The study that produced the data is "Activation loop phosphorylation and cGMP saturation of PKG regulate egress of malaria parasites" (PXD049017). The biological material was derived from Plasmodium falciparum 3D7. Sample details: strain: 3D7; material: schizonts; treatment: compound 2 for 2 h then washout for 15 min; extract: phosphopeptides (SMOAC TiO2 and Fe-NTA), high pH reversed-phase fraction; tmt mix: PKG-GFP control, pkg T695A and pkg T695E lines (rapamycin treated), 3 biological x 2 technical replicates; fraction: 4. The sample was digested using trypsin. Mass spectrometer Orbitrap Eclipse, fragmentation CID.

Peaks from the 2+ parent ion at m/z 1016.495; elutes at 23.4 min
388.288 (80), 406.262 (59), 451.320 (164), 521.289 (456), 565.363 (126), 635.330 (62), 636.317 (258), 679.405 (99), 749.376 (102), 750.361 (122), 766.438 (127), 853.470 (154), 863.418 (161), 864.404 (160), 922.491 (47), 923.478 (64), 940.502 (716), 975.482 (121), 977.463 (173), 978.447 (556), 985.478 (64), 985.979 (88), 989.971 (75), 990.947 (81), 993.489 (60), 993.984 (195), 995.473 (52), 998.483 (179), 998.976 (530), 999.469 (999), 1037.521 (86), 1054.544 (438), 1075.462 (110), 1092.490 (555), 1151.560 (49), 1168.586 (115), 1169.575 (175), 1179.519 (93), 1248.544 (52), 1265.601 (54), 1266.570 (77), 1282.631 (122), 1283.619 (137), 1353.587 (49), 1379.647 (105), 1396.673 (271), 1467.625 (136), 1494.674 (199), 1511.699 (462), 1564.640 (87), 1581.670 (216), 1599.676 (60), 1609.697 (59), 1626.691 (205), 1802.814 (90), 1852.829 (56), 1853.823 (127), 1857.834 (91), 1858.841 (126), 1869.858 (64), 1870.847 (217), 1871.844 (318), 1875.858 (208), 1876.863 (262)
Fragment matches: {"y1": 451.320, "y2": 565.363, "y3": 679.405, "y4": 766.438, "y5": 853.470, "y6": 940.502, "y7": 1054.544, "y8": 1168.586, "y9": 1282.631, "y10": 1396.673, "y11": 1511.699, "b1": 406.262, "b2": 521.289, "b3": 636.317, "b4": 750.361, "b5": 864.404, "b6": 978.447, "b7": 1092.490, "b8": 1179.519, "b10": 1353.587, "b11": 1467.625, "b12": 1581.670, "y6-H2O": 922.491, "y6-NH3": 923.478, "y7-NH3": 1037.521, "y8-NH3": 1151.560, "y9-NH3": 1265.601, "y10-NH3": 1379.647, "y11-NH3": 1494.674, "y12-NH3": 1609.697, "b7-NH3": 1075.462, "b9-H2O": 1248.544, "b12-NH3": 1564.640}
Hits:
1. (tmtpro)-TDN(deam)NNNNSSSNNK(tmtpro) (0.90)
2. (tmtpro)-TDNN(deam)NNNSSSNNK(tmtpro) (0.05)
Elemental formula: C67[13C]14H132N22[15N]4O34; Monoisotopic mass: 2030.9750 Da; Intensity explained: 55%; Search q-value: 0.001; Source protein: 26S proteasome regulatory subunit RPN1, putative (PF3D7_0205900, O96153); Protein positions: 670-682; Taxon: Plasmodium falciparum; Observed mass: 2030.975 Da; Order not fixed by the main ion series: none